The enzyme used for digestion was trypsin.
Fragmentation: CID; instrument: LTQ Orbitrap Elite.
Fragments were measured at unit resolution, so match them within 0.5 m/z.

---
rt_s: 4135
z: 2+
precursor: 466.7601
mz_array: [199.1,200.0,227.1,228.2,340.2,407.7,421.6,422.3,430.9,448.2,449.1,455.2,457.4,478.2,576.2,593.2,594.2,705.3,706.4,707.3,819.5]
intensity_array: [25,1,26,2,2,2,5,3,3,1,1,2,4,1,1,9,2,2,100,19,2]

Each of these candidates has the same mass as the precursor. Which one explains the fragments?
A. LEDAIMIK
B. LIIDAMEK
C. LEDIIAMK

Option B, LIIDAMEK. For the b and y ions, the match counts are 1 for A, 8 for B and 1 for C.

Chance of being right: 99%
What each peak is: 199.1 = a2, 227.1 = b2, 340.2 = b3, 455.2 = b4, 576.2 = y5-NH3, 593.2 = y5, 594.2 = y5 isotope, 706.4 = y6, 707.3 = y6 isotope, 819.5 = y7